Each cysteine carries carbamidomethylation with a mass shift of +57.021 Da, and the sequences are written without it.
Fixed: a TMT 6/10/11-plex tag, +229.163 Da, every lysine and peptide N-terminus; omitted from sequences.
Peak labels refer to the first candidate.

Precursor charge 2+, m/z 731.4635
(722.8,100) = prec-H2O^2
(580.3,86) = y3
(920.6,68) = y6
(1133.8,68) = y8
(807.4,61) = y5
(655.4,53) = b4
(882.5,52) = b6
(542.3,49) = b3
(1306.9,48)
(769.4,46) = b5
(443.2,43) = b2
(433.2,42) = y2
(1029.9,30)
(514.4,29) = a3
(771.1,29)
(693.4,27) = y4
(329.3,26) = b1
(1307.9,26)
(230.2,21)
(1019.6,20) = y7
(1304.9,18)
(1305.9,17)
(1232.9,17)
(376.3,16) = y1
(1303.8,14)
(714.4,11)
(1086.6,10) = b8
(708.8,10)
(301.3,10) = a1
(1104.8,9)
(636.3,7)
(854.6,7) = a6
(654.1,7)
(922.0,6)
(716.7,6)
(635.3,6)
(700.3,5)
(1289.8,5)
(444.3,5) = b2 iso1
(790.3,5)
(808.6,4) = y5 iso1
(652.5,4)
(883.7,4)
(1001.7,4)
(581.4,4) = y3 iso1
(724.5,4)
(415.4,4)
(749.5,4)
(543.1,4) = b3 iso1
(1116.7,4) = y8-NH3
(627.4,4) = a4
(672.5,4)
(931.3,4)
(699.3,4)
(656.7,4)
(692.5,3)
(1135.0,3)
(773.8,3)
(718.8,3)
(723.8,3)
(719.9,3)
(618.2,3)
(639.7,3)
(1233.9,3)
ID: VNVLNIFGK (prob. 0.99)
Mods: only the fixed ones | Mass error: +0.3 ppm | Bond coverage: 8 of 8 | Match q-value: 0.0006

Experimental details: The sample was sourced from Paratrimastix pyriformis. Sample details: material: cells; tmt channels: differential centrifugation subcellular fractions (LOPIT). Enzymatic digestion was performed using trypsin. Setup: Orbitrap Fusion, CID. MS2 resolution: low (0.5 m/z tolerance).